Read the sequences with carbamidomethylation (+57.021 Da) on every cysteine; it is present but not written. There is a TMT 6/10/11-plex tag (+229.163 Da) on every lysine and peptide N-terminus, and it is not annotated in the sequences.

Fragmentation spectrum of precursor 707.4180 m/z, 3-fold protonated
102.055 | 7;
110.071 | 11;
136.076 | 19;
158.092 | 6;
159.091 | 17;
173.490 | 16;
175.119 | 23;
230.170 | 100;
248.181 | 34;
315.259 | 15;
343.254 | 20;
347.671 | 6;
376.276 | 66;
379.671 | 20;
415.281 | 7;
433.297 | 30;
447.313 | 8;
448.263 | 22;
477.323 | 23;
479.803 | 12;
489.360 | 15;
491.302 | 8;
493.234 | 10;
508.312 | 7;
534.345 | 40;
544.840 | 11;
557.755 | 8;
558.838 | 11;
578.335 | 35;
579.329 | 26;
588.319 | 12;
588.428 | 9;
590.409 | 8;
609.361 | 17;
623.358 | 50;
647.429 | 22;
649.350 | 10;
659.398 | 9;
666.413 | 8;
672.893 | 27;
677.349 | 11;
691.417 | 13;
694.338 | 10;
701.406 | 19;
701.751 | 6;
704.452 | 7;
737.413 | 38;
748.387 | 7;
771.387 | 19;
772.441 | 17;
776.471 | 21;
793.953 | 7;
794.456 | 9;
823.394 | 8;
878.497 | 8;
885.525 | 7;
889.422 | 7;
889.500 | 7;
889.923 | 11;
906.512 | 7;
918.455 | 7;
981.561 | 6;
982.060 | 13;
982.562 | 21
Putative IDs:
  IKEEGTEVELTGK - 0.99
Calculated mass: 2119.2345 Da; Precursor mass error: -1.1 ppm; Intensity explained: 45%; Bonds covered: 11 of 12; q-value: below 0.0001; Measured neutral mass: 2119.232 Da
Annotated peaks: 376.276 -> y1+ | 433.297 -> y2+ | 534.345 -> y3+ | 647.429 -> y4+ | 776.471 -> y5+ | 889.500 -> y12++ | 343.254 -> b1+ | 415.281 -> b3++ | 479.803 -> b4++ | 508.312 -> b5++ | 558.838 -> b6++ | 623.358 -> b7++ | 672.893 -> b8++ | 737.413 -> b9++ | 793.953 -> b10++ | 315.259 -> a1+ | 102.055 -> E immonium | 230.170 -> cleaved tag | 794.456 -> b10++ isotope

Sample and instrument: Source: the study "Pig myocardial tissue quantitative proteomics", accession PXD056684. Source organism: Sus scrofa domesticus. Digestion enzyme: trypsin. Mass spectrometer: Orbitrap Fusion. Fragmentation method: HCD.